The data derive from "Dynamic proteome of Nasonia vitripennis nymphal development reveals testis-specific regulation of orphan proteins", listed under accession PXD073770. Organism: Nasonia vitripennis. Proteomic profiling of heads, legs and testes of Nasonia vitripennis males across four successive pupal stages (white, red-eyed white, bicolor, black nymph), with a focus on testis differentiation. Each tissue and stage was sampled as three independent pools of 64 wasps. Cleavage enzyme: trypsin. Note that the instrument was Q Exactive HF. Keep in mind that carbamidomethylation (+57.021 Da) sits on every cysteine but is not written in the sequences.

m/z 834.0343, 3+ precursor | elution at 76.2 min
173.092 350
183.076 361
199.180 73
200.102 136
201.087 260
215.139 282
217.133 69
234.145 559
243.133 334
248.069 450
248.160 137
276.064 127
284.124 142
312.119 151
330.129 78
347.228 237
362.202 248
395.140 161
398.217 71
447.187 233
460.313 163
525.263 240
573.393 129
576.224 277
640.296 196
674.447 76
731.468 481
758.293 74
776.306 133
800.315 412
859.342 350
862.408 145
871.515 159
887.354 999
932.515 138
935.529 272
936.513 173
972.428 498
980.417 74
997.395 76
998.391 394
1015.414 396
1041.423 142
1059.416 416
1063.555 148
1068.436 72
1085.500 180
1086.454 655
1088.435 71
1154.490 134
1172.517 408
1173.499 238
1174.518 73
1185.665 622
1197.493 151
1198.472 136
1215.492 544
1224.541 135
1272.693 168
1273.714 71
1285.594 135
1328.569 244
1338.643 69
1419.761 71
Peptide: EAPFSDEPDAILEAQSCDYNTK (prob. 99%)
Modified residues: only the fixed ones
Molecular formula: C106H158N26O42S
Calculated mass: 2499.0748 Da
Matched intensity: 61%
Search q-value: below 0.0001
Measured neutral mass: 2499.081 Da
Residues whose order the peaks leave open: E1-A2, P3-E7, P8-A10, T21-K22
Peak assignments: y2 at 248.16; y3 at 362.20; y4 at 525.26; y5 at 640.30; y6 at 800.32; y7 at 887.35; y8 at 1015.41; y9 at 1086.45; y10 at 1215.49; y11 at 1328.57; b2 at 201.09; b7 at 776.31; b10 at 1059.42; b11 at 1172.52; b12 at 1285.59; y8-H2O at 997.40; y8-NH3 at 998.39; y9-H2O at 1068.44; y10-H2O at 1197.49; y10-NH3 at 1198.47; b2-H2O at 183.08; b7-H2O at 758.29; b10-H2O at 1041.42; b11-H2O at 1154.49; a2 at 173.09; int. AQ at 200.10; int. LE-CO at 215.14; int. LE at 243.13; int. SC at 248.07; int. CD at 276.06; int. PDA at 284.12; int. PFSD at 447.19; int. PFSDE at 576.22